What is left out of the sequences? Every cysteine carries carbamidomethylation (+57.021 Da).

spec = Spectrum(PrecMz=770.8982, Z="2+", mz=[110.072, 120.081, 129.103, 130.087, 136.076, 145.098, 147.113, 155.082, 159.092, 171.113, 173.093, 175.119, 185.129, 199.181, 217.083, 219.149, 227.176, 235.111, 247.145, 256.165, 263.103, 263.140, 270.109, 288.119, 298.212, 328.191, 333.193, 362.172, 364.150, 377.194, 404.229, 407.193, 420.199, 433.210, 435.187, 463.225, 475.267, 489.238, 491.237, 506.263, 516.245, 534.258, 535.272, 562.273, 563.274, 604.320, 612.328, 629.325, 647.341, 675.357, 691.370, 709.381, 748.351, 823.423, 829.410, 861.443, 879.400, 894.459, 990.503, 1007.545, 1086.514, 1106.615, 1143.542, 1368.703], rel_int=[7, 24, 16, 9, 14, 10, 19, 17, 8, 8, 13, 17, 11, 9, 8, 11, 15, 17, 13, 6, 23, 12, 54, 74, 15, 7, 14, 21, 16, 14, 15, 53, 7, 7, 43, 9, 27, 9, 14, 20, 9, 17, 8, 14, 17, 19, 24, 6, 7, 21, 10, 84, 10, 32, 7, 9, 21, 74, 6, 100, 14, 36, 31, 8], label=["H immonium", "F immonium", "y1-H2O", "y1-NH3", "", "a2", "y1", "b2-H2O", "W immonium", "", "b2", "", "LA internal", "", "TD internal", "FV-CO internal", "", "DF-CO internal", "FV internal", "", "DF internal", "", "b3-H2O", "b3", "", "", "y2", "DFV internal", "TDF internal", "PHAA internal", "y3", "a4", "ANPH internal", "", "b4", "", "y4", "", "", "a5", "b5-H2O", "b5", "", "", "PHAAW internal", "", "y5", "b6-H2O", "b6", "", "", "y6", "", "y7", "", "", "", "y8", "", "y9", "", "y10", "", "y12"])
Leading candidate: ATDFVLANPHAAWK (confidence 0.99)
Theoretical neutral mass: 1539.7834 Da | Cleavages seen: 12 of 13 | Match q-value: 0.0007 | From protein: 4-amino-5-hydroxymethyl-2-methylpyrimidine phosphate synthase (SMACR_07852, A0A8S8ZRN8) | Location: 227-240 | Residues the ladder does not order: A1-T2

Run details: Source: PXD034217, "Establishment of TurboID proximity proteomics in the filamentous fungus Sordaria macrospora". Taxonomy: Sordaria macrospora. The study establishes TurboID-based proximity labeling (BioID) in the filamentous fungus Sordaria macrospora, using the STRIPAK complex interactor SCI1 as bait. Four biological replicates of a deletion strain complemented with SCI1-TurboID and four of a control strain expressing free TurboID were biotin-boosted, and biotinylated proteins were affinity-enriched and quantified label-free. The enzyme used for digestion was trypsin. The instrument was Q Exactive HF. Peaks come from MaxQuant's processed lists, in which most multiply charged fragments are given as 1+.